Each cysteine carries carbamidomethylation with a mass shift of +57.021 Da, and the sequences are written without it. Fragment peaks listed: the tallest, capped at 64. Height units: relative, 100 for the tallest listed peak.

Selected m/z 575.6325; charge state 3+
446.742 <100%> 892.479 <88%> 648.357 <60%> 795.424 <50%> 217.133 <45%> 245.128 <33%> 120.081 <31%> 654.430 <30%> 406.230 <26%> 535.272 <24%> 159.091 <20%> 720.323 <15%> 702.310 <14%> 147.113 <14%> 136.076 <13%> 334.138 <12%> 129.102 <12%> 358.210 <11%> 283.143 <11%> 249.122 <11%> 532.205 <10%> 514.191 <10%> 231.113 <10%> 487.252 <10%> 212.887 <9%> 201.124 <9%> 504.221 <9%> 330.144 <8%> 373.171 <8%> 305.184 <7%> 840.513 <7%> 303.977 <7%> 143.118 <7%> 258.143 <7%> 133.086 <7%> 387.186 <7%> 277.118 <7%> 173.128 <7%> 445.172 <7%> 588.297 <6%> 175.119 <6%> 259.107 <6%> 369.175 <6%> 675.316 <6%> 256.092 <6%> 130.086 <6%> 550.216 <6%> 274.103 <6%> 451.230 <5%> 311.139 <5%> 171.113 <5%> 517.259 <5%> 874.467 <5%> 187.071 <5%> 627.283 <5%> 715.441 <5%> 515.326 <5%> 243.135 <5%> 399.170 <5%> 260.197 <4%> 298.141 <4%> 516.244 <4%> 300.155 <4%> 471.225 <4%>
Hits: {"EFADSLGIPFLETSAK": "99%"}
Mods: none; Elemental formula: C79H121N17O26; Calculated mass: 1723.8669 Da; Intensity explained: 76%; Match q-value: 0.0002; Measured neutral mass: 1723.876 Da; Residues the ladder does not order: E1-F2, A3-S5, L6-G7, S14-A15
Assignments: 446.742: y8^2+ | 892.479: y8 | 648.357: y6 | 795.424: y7 | 217.133: int(PF-CO) | 245.128: int(PF) | 120.081: immonium F | 406.230: y4 | 535.272: y5 | 720.323: b7 | 702.310: b7-H2O | 147.113: y1 | 334.138: int(FAD) | 129.102: y1-H2O | 358.210: int(IPF) | 249.122: a2 | 532.205: b5-H2O | 487.252: int(PFLE) | 201.124: y2-NH3 | 330.144: b3-H2O | 373.171: int(DSLG) | 305.184: y3 | 143.118: int(LG-CO) | 258.143: int(SLG) | 387.186: int(ADSL) | 277.118: b2 | 445.172: b4-H2O | 259.107: b2-H2O | 256.092: int(ADS-H2O) | 130.086: y1-NH3 | 550.216: b5 | 274.103: int(ADS) | 171.113: int(LG) | 517.259: y5-H2O | 874.467: y8-H2O | 187.071: int(AD) | 243.135: int(LE)

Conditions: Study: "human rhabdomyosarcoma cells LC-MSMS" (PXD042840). Sample from Homo sapiens. Protease for the digest: trypsin. Instrument = Q Exactive HF; fragmentation = HCD.